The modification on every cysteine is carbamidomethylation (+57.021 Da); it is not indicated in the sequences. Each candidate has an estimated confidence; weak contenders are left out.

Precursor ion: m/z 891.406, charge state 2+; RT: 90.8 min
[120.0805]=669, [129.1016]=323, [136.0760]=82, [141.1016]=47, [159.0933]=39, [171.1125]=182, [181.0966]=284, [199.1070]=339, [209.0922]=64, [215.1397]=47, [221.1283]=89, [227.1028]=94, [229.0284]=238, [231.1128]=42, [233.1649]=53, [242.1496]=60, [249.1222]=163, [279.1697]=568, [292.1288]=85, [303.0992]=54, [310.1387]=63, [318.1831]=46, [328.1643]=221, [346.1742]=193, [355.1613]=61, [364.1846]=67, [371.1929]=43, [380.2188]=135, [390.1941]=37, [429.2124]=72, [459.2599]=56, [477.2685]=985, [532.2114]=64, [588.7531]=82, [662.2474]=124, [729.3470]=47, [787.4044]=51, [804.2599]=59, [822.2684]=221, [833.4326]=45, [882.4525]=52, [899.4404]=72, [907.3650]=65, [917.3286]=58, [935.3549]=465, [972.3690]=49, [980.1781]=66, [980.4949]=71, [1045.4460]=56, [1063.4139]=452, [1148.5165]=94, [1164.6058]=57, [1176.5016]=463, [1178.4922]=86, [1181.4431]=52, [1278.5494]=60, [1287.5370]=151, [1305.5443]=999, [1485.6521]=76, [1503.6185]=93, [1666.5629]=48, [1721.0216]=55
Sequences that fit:
#1 KDCEECIQLEPTFI (almost certain)
PTMs: only the fixed ones; Chemical formula: C76H120N18O27S2; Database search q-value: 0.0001; Source protein: Stress-induced-phosphoprotein 1 (STIP1, P31948); Observed mass: 1780.797 Da; Order not fixed by the main ion series: K1-E5, F13-I14
Peaks accounted for:
120.0805 imm(F)
171.1125 internal-PT-CO
181.0966 internal-PT-H2O
199.1070 internal-PT
221.1283 internal-TF-CO
227.1028 b2-NH3+
231.1128 internal-TF-H2O
242.1496 internal-IQ
249.1222 internal-TF
279.1697 y2+
328.1643 internal-PTF-H2O
346.1742 internal-PTF
371.1929 internal-QLE
380.2188 y3+
459.2599 y4-H2O+
477.2685 y4+
532.2114 b8++
588.7531 b9++
662.2474 b5+
804.2599 b6-H2O+
822.2684 b6+
907.3650 a7+
935.3549 b7+
1063.4139 b8+
1176.5016 b9+
1287.5370 b10-H2O+
1305.5443 b10+

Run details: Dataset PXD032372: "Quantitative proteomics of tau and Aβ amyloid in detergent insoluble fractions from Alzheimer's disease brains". organism=Homo sapiens. Conditions of this sample: material: frontal cortex; clinical group: Alzheimer's disease. The sample was digested using Lys-N. Recorded with HCD fragmentation (instrument: Orbitrap Eclipse).